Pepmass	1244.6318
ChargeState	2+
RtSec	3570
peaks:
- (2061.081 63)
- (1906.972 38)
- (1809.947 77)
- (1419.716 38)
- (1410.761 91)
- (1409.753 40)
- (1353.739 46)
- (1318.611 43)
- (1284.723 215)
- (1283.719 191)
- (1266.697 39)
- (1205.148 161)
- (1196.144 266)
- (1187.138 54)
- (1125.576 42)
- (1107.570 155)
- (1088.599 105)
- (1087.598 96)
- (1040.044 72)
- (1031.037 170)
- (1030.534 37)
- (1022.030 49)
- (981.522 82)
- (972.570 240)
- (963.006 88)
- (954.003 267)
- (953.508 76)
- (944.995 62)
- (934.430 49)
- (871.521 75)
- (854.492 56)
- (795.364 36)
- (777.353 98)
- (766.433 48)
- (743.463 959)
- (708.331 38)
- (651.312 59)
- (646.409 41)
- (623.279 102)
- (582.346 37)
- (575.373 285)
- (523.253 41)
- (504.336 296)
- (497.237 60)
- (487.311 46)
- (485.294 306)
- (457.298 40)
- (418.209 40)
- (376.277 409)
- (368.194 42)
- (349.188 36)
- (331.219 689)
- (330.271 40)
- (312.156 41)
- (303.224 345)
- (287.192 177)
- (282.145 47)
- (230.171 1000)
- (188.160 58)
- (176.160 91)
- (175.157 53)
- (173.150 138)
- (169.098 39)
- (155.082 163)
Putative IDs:
* [+229.1629]-TPGPPSSQGS[+79.9663]PVDTQPAAQK[+229.1629] (very high, 98%)
Modified residues: a TMT 6/10/11-plex tag on the N-terminus, phosphorylation on S10 and a TMT 6/10/11-plex tag on K20; Theoretical neutral mass: 2487.2412 Da; Backbone bonds with an ion: 14 of 19; Protein match: Synaptojanin-1 (Synj1, Q8CHC4); Location: 1075-1094; Species: Mus musculus; Residues whose order the peaks leave open: P2-G3, P5-S6, S7-Q8, G9-S10, P11-V12
Peak labels: int(PG) 155.082; int(PA) 169.098; intact tag 230.171; int(PPS) 282.145; a1 303.224; int(PVD) 312.156; b1 331.219; int(PGPP) 349.188; int(QPAA) 368.194; y1 376.277; a3 457.298; b3 485.294; y2-NH3 487.311; int(PPSSQ) 497.237; y2 504.336; int(PGPPSS) 523.253; y3 575.373; b4 582.346; y4 646.409; y5 743.463; b6 766.433; y6-NH3 854.492; y6 871.521; y17-H3PO4^2 953.508; y7 972.570; b8 981.522; y19-H3PO4^2 1030.534; y8 1087.598; y8 isotope 1088.599; b10-H3PO4 1107.570; y10-NH3 1266.697; y10 1283.719; y10 isotope 1284.723; y12-H3PO4 1409.753

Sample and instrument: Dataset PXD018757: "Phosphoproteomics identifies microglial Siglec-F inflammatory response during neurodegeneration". Species sampled: Mus musculus. Phosphoproteomics of mouse models of neurodegeneration (CK-p25, 5XFAD, Tau P301S) in hippocampus and cortex, compared with wild-type or control mice. TMT-multiplexed peptides were enriched for phosphotyrosine, MAPK/CDK substrate motifs or global phosphopeptides. The sample: method: TMT labelled, phosphopeptide enrichment, LC-MS/MS. Proteins were proteolysed with trypsin. Precursors were fragmented using HCD.